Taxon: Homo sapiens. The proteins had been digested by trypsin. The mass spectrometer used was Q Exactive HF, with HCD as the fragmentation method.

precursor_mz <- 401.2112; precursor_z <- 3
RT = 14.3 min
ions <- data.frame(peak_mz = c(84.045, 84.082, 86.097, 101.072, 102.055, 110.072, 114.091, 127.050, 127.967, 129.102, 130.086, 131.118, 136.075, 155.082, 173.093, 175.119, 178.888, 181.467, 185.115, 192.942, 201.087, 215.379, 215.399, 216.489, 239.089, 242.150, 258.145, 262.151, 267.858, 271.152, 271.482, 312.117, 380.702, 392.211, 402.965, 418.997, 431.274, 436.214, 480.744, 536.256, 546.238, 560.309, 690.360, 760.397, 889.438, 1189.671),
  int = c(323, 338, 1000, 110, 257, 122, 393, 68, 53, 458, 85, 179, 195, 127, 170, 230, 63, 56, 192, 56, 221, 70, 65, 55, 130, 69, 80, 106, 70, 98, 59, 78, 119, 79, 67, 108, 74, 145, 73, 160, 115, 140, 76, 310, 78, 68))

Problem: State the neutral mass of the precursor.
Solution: 1200.612 Da. Working: subtract the proton mass 1.00728 from the m/z, then multiply by 3.

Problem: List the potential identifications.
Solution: LQAEAEEQKR
Confidence: secure, 99%
Could also be: none close

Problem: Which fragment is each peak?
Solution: 84.045 [imm(E-H2O)] | 84.082 [imm(K-NH3)] | 86.097 [imm(L/I)] | 101.072 [imm(Q)] | 102.055 [imm(E)] | 175.119 [y1] | 242.150 [b2] | 380.702 [y6 2+] | 431.274 [y3] | 436.214 [y7-H2O 2+] | 480.744 [y8 2+] | 536.256 [y9-NH3 2+] | 760.397 [y6] | 889.438 [y7]

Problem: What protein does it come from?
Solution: LIM domain only protein 7 (LMO7, Q8WWI1), residues 1363 to 1372.

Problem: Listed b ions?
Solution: b2.

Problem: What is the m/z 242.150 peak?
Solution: m/z 242.150 corresponds to b2, i.e. the first 2 residues (LQ), charge 1+.

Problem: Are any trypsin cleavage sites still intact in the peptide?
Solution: 1 found, after K9.